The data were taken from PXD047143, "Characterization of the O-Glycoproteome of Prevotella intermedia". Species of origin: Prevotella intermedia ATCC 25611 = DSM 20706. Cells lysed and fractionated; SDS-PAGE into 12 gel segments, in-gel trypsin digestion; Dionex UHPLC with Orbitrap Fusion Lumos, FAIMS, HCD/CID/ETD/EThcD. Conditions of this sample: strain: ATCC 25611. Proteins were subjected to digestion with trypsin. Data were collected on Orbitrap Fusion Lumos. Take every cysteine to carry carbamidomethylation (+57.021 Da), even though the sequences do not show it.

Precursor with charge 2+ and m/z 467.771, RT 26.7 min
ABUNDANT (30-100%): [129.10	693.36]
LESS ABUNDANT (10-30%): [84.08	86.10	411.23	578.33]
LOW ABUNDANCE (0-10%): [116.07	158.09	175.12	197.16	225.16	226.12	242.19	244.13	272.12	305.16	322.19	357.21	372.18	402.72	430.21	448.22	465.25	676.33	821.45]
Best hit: LKDLE[Methyl]FR
Confidence: 90%
Alternatives: none
Theoretical neutral mass: 933.5284 Da; Matched intensity: 62%; Cleavages seen: 6 of 6; Observed mass: 933.527 Da; Residues whose order the peaks leave open: none
Matched peaks:
ion	m/z
imm. K-NH3	84.08
imm. L/I	86.10
y1-NH3	158.09
y1	175.12
b2-NH3	225.16
b2	242.19
internal KD	244.13
y2-NH3	305.16
y2	322.19
b3	357.21
internal DLE[Methyl]	372.18
y6-NH3(2+)	402.72
y6(2+)	411.23
y3-NH3	448.22
y3	465.25
y4	578.33
y5-NH3	676.33
y5	693.36
y6	821.45